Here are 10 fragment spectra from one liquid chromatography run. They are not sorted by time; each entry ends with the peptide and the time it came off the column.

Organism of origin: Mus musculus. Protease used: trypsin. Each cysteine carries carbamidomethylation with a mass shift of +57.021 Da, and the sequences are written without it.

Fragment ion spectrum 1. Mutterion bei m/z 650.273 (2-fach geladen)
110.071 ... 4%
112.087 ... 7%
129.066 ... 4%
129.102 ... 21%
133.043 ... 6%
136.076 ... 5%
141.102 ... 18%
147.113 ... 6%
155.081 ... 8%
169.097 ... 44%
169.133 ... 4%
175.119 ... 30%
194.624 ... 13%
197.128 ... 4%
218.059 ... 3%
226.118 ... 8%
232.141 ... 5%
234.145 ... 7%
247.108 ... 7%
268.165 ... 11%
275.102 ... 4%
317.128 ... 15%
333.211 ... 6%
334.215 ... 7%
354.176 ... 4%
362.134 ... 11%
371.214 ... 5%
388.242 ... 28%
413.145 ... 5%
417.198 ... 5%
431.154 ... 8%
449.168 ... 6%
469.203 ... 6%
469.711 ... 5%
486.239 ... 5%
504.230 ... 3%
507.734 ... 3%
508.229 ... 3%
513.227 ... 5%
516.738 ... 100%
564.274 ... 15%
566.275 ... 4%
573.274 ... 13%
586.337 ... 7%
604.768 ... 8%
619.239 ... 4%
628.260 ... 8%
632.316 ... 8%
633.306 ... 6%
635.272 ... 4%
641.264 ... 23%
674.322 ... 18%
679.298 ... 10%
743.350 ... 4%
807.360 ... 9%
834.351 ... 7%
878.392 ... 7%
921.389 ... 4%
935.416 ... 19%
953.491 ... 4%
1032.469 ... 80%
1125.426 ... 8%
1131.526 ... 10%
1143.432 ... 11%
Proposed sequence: (-17.03)-QYSSCTSDGRR
Confidence: 0.99
Next best: none
Fragment assignments:
m/z 112.087: immonium R-17
m/z 133.043: immonium C(cam)
m/z 136.076: immonium Y
m/z 175.119: y_1
m/z 247.108: a_2
m/z 275.102: b_2
m/z 362.134: b_3
m/z 371.214: y_3-17
m/z 388.242: y_3
m/z 431.154: b_4-18
m/z 449.168: b_4
m/z 469.711: y_8^2
m/z 486.239: y_4-17
m/z 513.227: y_9^2
m/z 573.274: y_5-17
m/z 641.264: precursor-18^2
m/z 674.322: y_6-17
m/z 834.351: y_7-17
m/z 921.389: y_8-17
m/z 1125.426: b_10
Elution time: 29.5 minutes

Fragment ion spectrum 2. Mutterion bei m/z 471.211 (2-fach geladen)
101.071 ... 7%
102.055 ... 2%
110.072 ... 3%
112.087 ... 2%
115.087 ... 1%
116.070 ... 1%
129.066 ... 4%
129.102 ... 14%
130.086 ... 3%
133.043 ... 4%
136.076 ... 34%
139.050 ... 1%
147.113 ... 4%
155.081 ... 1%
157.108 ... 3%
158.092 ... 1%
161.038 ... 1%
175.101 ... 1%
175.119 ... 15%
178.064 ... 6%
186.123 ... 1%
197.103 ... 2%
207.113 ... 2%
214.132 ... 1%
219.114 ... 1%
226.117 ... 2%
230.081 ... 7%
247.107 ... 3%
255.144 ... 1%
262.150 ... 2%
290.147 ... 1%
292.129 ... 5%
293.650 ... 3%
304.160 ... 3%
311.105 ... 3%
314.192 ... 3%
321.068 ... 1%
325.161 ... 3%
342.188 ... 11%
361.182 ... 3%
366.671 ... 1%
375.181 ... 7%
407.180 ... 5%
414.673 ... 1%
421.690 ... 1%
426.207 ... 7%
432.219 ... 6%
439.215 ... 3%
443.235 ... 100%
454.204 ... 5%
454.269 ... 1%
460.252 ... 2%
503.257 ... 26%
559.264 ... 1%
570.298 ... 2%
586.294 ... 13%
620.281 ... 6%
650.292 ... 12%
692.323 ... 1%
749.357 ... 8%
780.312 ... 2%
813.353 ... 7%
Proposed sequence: GAYM(+15.99)AQER
Confidence: 0.99
Next best: none
Fragment assignments:
m/z 101.071: a_2
m/z 102.055: immonium E
m/z 112.087: immonium R-17
m/z 129.066: b_2
m/z 136.076: immonium Y
m/z 157.108: y_1-18
m/z 158.092: y_1-17
m/z 175.119: y_1
m/z 292.129: b_3
m/z 304.160: y_2
m/z 375.181: y_6-64^2
m/z 407.180: y_6^2
m/z 432.219: y_3
m/z 503.257: y_4
m/z 586.294: y_5-64
m/z 650.292: y_5
m/z 749.357: y_6-64
m/z 813.353: y_6
Likely co-fragmented peptide: CCCVADR (2+, m/z 470.68): y_2 290.147, b_2 321.068, y_3 361.182, y_4 460.252, y_5 620.281, y_6 780.312
Elution time: 20.0 minutes

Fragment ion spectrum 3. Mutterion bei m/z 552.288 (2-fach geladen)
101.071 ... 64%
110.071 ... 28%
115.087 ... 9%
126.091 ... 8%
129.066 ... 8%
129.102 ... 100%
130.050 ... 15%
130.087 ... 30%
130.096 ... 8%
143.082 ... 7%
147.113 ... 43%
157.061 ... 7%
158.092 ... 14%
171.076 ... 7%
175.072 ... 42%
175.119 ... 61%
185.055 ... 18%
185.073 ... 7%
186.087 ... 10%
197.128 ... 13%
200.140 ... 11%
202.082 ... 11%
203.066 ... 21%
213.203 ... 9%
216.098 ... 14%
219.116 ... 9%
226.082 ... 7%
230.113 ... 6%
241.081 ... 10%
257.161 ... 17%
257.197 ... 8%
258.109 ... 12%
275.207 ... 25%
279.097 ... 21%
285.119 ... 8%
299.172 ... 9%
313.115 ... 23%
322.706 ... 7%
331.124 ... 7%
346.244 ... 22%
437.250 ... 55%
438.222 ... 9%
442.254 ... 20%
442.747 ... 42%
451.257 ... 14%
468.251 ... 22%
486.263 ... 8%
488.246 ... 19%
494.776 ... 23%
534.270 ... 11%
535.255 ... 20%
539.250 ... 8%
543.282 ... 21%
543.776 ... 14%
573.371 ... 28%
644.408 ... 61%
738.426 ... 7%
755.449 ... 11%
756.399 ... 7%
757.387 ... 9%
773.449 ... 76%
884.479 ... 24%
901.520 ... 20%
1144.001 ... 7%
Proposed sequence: DSQEANLAKK
Confidence: 0.99
Next best: none
Fragment assignments:
m/z 101.071: immonium Q
m/z 129.102: y_1-18
m/z 130.087: y_1-17
m/z 147.113: y_1
m/z 158.092: int. AN-28
m/z 175.072: a_2
m/z 185.055: b_2-18
m/z 186.087: int. AN
m/z 200.140: int. AK
m/z 203.066: b_2
m/z 216.098: int. SQ
m/z 230.113: int. QE-28
m/z 257.197: y_2-18
m/z 258.109: int. QE
m/z 275.207: y_2
m/z 299.172: int. ANL
m/z 313.115: b_3-18
m/z 322.706: y_6^2
m/z 331.124: b_3
m/z 346.244: y_3
m/z 442.254: y_8-18^2
m/z 442.747: y_8-17^2
m/z 451.257: y_8^2
m/z 486.263: y_9-17^2
m/z 494.776: y_9^2
m/z 543.282: precursor-18^2
m/z 543.776: precursor-17^2
m/z 573.371: y_5
m/z 644.408: y_6
m/z 773.449: y_7
m/z 884.479: y_8-17
Elution time: 21.7 minutes

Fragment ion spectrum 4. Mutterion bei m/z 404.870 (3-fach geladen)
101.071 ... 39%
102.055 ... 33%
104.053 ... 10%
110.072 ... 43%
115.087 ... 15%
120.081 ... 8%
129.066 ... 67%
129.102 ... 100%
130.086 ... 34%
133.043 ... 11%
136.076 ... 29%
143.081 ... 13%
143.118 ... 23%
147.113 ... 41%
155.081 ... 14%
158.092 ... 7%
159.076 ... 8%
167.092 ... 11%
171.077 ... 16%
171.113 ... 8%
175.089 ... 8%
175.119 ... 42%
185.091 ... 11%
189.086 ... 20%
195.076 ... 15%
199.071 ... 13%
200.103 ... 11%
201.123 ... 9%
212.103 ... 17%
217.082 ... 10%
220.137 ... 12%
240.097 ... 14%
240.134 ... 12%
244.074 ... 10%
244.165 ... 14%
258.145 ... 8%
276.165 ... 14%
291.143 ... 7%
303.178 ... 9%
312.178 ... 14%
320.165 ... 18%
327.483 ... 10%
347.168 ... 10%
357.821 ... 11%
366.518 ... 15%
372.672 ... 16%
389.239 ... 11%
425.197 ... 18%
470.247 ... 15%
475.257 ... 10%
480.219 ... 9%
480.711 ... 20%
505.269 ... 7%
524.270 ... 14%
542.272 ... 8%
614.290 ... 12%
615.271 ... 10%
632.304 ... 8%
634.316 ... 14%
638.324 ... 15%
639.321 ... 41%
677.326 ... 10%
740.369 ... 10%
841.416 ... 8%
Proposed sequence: GAAATTTPTEHR
Confidence: 0.99
Next best: none
Fragment assignments:
m/z 101.071: a_2
m/z 102.055: immonium E
m/z 110.072: immonium H
m/z 129.066: b_2
m/z 158.092: y_1-17
m/z 175.119: y_1
m/z 200.103: b_3
m/z 312.178: y_2
m/z 320.165: y_5^2
m/z 542.272: y_4
m/z 639.321: y_5
m/z 740.369: y_6
m/z 841.416: y_7
Elution time: 19.7 minutes

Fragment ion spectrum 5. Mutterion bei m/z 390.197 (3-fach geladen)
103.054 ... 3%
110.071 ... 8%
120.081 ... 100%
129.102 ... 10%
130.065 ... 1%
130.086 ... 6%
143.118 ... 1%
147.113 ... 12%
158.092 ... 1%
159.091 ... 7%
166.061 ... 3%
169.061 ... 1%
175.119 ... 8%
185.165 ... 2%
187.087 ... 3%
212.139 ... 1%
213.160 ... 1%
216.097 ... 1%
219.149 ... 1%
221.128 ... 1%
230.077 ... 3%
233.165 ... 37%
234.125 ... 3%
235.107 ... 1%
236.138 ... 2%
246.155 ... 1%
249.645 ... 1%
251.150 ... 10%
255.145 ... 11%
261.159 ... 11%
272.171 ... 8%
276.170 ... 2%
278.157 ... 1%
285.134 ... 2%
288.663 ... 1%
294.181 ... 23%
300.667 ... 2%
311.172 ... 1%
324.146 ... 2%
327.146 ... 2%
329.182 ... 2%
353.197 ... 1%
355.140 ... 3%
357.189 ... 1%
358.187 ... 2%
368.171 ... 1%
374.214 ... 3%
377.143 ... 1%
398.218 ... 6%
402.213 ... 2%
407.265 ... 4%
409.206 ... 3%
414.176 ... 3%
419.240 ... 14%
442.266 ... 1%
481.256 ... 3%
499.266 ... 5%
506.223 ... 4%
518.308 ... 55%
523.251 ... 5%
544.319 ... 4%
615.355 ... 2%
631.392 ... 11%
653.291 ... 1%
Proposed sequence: IHFTFNDFK
Confidence: 0.99
Next best: none
Fragment assignments:
m/z 110.071: immonium H
m/z 120.081: immonium F
m/z 129.102: y_1-18
m/z 130.086: y_1-17
m/z 147.113: y_1
m/z 230.077: int. ND
m/z 251.150: b_2
m/z 276.170: y_2-18
m/z 285.134: int. HF
m/z 294.181: y_2
m/z 327.146: y_5-17^2
m/z 377.143: int. FND
m/z 398.218: b_3
m/z 409.206: y_3
m/z 481.256: b_4-18
m/z 499.266: b_4
m/z 506.223: y_4-17
m/z 523.251: y_4
m/z 653.291: y_5-17
Likely co-fragmented peptide: NTLLIAGLQAR (3+, m/z 390.57): y_1 175.119, b_2 216.097, y_2 246.155, b_3 329.182, y_3 374.214, b_4 442.266, y_5 544.319, y_6 615.355
Elution time: 93.8 minutes

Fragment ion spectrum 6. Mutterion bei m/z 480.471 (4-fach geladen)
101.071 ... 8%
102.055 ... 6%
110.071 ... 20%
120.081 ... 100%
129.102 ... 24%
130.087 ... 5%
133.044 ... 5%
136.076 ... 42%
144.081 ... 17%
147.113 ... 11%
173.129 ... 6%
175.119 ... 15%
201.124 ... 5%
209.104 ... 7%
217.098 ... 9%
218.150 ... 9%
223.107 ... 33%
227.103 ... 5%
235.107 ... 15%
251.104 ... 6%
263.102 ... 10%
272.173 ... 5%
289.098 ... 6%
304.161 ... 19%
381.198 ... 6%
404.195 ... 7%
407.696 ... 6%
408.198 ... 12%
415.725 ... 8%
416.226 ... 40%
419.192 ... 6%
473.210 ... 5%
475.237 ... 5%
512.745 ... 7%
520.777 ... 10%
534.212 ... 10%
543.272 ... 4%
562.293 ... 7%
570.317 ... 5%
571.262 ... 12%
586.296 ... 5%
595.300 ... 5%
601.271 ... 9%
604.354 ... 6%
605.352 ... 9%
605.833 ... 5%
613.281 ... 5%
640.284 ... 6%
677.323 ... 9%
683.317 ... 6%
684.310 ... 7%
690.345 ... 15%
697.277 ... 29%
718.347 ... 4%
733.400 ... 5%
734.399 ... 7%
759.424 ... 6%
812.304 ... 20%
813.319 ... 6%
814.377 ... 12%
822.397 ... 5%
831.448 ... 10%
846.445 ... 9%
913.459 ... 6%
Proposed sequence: AHAGAYFCQVHDTQGTR
Confidence: 0.99
Next best: none
Fragment assignments:
m/z 101.071: immonium Q
m/z 110.071: immonium H
m/z 120.081: immonium F
m/z 133.044: immonium C(cam)
m/z 136.076: immonium Y
m/z 175.119: y_1
m/z 209.104: b_2
m/z 407.696: y_7^2
m/z 408.198: b_5
m/z 512.745: y_9-17^2
m/z 562.293: y_5
m/z 571.262: b_6
m/z 601.271: y_10^2
m/z 677.323: y_6
m/z 814.377: y_7
m/z 913.459: y_8
Elution time: 47.5 minutes

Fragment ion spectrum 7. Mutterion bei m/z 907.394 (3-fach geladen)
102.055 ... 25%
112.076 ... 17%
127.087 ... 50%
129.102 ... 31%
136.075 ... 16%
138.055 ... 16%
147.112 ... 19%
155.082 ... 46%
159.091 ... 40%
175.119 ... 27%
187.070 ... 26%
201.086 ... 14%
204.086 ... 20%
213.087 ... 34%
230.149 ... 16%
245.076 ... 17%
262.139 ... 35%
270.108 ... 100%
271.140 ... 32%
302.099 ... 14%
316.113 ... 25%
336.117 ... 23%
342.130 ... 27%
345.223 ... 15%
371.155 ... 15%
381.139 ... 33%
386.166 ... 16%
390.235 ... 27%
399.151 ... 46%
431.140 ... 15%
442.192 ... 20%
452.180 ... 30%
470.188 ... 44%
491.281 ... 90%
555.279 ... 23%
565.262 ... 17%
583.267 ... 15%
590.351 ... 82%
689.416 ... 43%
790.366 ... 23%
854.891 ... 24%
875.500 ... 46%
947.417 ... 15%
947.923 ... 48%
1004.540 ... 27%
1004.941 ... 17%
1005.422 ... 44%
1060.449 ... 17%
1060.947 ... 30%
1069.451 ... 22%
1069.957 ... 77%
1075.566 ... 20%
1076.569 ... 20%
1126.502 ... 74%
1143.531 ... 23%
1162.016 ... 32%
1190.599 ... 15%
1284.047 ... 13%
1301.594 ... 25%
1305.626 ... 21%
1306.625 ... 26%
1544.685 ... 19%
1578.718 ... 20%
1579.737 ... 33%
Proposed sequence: GPDEAIEDGEEGSEDDAEWVVTKDK
Confidence: 0.99
Next best: none
Fragment assignments:
m/z 102.055: immonium E
m/z 127.087: a_2
m/z 129.102: y_1-18
m/z 147.112: y_1
m/z 155.082: b_2
m/z 159.091: immonium W
m/z 187.070: int. GE
m/z 201.086: int. EA
m/z 213.087: int. PD
m/z 230.149: int. TK
m/z 245.076: int. DE
m/z 262.139: y_2
m/z 270.108: b_3
m/z 302.099: int. EDG
m/z 316.113: int. DEA
m/z 342.130: int. PDE
m/z 371.155: a_4
m/z 381.139: b_4-18
m/z 390.235: y_3
m/z 399.151: b_4
m/z 431.140: int. EDGE
m/z 442.192: a_5
m/z 452.180: b_5-18
m/z 470.188: b_5
m/z 491.281: y_4
m/z 555.279: a_6
m/z 565.262: b_6-18
m/z 583.267: b_6
m/z 590.351: y_5
m/z 689.416: y_6
m/z 875.500: y_7
m/z 947.417: y_17^2
m/z 1004.540: y_8
m/z 1004.941: y_18^2
m/z 1060.449: y_19-18^2
m/z 1060.947: y_19-17^2
m/z 1069.451: y_19^2
m/z 1075.566: y_9
m/z 1076.569: y_9 M+1
m/z 1190.599: y_10
m/z 1305.626: y_11
m/z 1306.625: y_11 M+1
m/z 1578.718: y_14
Elution time: 93.8 minutes

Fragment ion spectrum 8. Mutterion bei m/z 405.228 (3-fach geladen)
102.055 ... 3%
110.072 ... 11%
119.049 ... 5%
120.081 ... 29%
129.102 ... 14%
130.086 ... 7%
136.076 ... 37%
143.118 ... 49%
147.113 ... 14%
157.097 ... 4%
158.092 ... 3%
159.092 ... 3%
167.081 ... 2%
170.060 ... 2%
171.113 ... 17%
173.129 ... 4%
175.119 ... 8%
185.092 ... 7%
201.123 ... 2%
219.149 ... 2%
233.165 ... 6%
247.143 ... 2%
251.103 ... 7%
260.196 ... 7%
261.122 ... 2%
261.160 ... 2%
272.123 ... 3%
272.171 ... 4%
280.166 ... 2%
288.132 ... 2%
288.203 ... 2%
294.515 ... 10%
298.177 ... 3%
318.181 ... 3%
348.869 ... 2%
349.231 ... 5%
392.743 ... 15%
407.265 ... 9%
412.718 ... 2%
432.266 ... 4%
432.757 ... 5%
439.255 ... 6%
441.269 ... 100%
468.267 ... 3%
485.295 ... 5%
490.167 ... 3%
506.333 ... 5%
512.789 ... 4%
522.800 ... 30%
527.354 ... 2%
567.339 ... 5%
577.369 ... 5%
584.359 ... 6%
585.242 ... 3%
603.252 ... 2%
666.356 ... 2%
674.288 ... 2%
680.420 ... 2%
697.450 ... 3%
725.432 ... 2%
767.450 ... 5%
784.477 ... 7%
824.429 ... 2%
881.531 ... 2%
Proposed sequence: NANHSLAVFIK
Confidence: 0.99
Next best: none
Fragment assignments:
m/z 110.072: immonium H
m/z 120.081: immonium F
m/z 129.102: y_1-18
m/z 130.086: y_1-17
m/z 147.113: y_1
m/z 158.092: a_2
m/z 260.196: y_2
m/z 407.265: y_3
m/z 506.333: y_4
m/z 577.369: y_5
Elution time: 71.9 minutes

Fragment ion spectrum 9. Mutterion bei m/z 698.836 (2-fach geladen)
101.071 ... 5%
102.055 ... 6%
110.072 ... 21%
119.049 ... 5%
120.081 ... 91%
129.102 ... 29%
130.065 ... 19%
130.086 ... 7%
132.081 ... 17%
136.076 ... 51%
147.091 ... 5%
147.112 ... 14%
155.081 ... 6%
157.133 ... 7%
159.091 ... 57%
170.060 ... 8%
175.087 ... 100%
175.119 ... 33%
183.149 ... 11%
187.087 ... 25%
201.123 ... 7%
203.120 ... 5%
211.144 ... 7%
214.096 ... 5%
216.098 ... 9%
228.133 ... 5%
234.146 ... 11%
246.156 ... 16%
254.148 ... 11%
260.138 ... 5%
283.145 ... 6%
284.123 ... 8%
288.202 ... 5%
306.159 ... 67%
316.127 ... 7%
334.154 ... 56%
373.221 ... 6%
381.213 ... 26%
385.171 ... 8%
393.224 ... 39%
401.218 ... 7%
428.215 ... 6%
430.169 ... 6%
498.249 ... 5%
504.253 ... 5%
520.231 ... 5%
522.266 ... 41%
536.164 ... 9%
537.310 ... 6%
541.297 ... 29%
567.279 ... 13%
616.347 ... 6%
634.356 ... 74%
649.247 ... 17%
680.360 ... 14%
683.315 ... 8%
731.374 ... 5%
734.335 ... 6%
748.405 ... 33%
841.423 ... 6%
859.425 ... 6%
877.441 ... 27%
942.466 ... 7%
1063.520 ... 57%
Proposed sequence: FWWENPGVFSK
Confidence: 0.99
Next best: none
Fragment assignments:
m/z 102.055: immonium E
m/z 120.081: immonium F
m/z 129.102: y_1-18
m/z 130.086: y_1-17
m/z 147.112: y_1
m/z 155.081: int. PG
m/z 159.091: immonium W
m/z 234.146: y_2
m/z 254.148: int. PGV
m/z 306.159: a_2
m/z 316.127: int. WE
m/z 334.154: b_2
m/z 381.213: y_3
m/z 401.218: int. PGVF
m/z 430.169: int. WEN
m/z 520.231: b_3
m/z 537.310: y_5
m/z 616.347: y_6-18
m/z 634.356: y_6
m/z 731.374: y_7-17
m/z 748.405: y_7
m/z 859.425: y_8-18
m/z 877.441: y_8
m/z 1063.520: y_9
Elution time: 126.6 minutes

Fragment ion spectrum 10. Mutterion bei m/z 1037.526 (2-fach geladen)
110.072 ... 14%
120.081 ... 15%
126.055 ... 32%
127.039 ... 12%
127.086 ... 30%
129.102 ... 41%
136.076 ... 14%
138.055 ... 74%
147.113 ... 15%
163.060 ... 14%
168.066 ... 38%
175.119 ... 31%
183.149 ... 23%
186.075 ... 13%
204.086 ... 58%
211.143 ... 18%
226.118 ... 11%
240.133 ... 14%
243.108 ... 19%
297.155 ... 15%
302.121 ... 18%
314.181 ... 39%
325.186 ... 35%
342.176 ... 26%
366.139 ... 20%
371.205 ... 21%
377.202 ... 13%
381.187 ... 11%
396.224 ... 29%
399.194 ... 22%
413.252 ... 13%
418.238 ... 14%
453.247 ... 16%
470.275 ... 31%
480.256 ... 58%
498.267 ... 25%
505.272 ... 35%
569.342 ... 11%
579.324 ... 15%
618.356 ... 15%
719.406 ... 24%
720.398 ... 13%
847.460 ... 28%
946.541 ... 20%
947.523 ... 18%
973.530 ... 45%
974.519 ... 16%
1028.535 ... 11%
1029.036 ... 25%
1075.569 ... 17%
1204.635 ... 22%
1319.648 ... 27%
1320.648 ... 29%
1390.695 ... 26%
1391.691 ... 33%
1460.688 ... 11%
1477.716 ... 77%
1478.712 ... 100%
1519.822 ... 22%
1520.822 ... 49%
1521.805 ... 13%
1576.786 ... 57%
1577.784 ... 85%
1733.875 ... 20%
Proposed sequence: GVGGAGVVSADEEVQTLSGSVR
Confidence: 0.99
Next best: none
Fragment assignments:
m/z 129.102: a_2
m/z 175.119: y_1
m/z 243.108: int. GGAG
m/z 314.181: a_5
m/z 342.176: b_5
m/z 371.205: a_6
m/z 381.187: b_6-18
m/z 399.194: b_6
m/z 418.238: y_4
m/z 470.275: a_7
m/z 480.256: b_7-18
m/z 498.267: b_7
m/z 505.272: y_5
m/z 579.324: b_8-18
m/z 618.356: y_6
m/z 719.406: y_7
m/z 847.460: y_8
m/z 946.541: y_9
m/z 1028.535: precursor-18^2
m/z 1029.036: precursor-18^2 M+1
m/z 1075.569: y_10
m/z 1204.635: y_11
m/z 1319.648: y_12
m/z 1320.648: y_12 M+1
m/z 1390.695: y_13
m/z 1391.691: y_13 M+1
m/z 1460.688: y_14-17
m/z 1477.716: y_14
m/z 1478.712: y_14 M+1
m/z 1576.786: y_15
m/z 1577.784: y_15 M+1
Elution time: 102.2 minutes